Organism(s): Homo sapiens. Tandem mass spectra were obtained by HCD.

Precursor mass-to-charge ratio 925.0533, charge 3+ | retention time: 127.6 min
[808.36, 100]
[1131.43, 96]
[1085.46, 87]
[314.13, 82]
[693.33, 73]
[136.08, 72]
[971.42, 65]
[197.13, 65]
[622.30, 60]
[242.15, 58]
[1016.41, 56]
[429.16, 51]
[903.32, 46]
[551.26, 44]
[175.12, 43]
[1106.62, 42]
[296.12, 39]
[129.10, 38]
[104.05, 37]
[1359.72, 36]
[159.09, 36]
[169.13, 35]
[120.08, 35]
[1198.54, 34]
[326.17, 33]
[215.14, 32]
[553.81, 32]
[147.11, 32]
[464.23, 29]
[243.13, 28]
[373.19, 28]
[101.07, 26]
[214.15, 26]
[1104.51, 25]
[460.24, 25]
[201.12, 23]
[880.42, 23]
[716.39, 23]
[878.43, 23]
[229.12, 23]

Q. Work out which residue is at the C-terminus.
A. R, that is, arginine.

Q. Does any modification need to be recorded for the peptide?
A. No reportable modification.

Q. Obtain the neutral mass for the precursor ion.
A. Take the m/z, subtract 1.00728, multiply what remains by 3, and you get 2772.138 Da.

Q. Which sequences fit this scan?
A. YAHDDDWIDPTDMLNYDAASGTMR [very strong]

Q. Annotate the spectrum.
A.
mz,ion
104.05,imm M
136.08,imm Y
159.09,imm W
175.12,y1
201.12,int. ID-CO
229.12,int. ID
296.12,int. DPT-H2O
314.13,int. DPT
326.17,int. IDP
429.16,int. DPTD
464.23,y4
551.26,y5
622.30,y6
693.33,y7
808.36,y8
903.32,b7
971.42,y9
1016.41,b8
1085.46,y10
1131.43,b9
1198.54,y11

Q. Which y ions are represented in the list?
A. y1, y4, y5, y6, y7, y8, y9, y10 and y11.